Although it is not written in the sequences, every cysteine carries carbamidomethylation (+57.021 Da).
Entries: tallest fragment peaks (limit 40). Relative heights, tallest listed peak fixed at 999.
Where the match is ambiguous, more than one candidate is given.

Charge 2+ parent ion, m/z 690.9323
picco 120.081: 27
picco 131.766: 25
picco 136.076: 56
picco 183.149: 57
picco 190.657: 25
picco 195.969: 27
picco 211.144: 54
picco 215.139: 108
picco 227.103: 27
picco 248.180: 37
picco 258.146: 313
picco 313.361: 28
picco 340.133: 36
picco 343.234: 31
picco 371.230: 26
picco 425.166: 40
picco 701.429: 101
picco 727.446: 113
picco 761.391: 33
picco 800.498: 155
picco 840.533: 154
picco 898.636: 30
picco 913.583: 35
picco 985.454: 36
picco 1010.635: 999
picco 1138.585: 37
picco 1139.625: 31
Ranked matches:
1) SGIIPIVVSILNR, 0.90
Theoretical neutral mass: 1379.8500 Da; Mass error: +0.0 ppm; Intensity explained: 67%; Bonds covered: 5 of 12; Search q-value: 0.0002; Protein's organism: Trichoplusia ni; Neutral mass: 1379.850 Da; Order not fixed by the main ion series: S1-I3, V8-R13
Explained peaks: 1010.635 is y9; 258.146 is b3; 800.498 is y7; 701.429 is y6; 183.149 is internal IP-CO; 211.144 is internal IP; 913.583 is y8; 343.234 is a4; 371.230 is b4

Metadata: Species in the dataset: Spodoptera frugiperda and Trichoplusia ni. Sample details: strain: High Five; material: cells; extract: tryptic peptides, high pH reversed-phase prefractionated; method: MaxQuant Andromeda peak list, HCD FTMS. Enzymatic digestion was performed using trypsin. These are deconvoluted peaks, so an ion of higher charge, the precursor included, can appear at its 1+ m/z.